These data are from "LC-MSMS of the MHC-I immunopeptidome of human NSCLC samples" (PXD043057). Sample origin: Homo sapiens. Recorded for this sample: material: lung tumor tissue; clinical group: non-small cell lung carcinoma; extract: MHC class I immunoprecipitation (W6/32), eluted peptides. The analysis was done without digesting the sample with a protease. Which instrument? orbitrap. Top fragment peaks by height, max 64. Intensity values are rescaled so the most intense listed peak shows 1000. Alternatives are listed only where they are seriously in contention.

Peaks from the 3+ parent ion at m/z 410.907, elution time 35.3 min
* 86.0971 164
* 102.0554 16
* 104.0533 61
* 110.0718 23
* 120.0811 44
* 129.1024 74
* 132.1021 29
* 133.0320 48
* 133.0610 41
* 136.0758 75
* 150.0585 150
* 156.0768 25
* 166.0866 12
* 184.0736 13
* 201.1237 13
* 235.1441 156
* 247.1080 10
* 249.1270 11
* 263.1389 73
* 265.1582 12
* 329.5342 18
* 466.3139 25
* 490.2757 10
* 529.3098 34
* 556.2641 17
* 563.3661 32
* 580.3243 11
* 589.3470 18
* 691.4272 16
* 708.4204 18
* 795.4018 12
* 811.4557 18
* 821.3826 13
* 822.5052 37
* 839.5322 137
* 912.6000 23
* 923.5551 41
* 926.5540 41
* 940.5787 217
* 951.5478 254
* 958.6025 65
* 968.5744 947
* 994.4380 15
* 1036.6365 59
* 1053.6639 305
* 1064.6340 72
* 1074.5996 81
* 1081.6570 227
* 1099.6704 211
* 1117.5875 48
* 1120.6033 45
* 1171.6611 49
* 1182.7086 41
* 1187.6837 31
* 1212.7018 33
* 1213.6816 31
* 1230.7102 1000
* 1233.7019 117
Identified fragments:
86.10: imm. L/I
102.06: imm. E
104.05: imm. M
150.06: y1
263.14: y2
822.51: b6-NH3
839.53: b6
940.58: a7
951.55: b7-NH3
968.57: b7
1053.66: a8
1064.63: b8-NH3
1074.60: y8
1081.66: b8
1230.71: precursor
Assignment: RRKRLEEIM
ID confidence: 0.98
Chemical formula: C51H95N19O14S
Intensity explained: 69%
Neutral mass: 1229.699 Da
Order not shown by the fragments: R2-E6